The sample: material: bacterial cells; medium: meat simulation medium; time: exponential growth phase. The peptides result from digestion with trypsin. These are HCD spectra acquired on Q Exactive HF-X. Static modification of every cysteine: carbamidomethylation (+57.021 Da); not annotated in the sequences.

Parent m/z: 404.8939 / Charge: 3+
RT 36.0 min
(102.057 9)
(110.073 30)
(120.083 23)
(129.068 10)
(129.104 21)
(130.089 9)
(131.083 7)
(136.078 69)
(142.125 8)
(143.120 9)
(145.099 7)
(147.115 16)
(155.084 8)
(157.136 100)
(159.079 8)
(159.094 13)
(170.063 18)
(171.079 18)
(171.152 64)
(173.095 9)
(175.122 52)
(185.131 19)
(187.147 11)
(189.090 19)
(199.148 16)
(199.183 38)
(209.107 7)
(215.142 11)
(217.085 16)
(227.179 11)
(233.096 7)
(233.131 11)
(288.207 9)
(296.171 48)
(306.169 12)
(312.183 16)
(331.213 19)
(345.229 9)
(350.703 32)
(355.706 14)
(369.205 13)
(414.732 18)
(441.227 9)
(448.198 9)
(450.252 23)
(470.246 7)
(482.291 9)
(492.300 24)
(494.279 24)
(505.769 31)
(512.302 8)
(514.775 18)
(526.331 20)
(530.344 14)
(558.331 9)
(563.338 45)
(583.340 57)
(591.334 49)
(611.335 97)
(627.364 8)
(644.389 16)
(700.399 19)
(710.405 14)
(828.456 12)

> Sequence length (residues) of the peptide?
The peptide has 12 residues.

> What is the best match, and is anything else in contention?
AIEAGAHAFAVR (confidence 99%)

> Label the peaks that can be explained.
102.057 → immonium E
110.073 → immonium H
120.083 → immonium F
157.136 → a2
175.122 → y1
185.131 → b2
345.229 → y3
350.703 → y6++
414.732 → y8++
450.252 → y9++
470.246 → b10++
492.300 → y4
505.769 → y10-H2O++
514.775 → y10++
563.338 → y5
700.399 → y6
828.456 → y8

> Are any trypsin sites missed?
No missed sites.

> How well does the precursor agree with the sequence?
Calculated m/z: 404.8876; error: +15.4 ppm.

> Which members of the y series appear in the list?
y1, y3, y4, y5, y6, y8, y9 and y10.

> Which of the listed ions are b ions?
b2 and b10.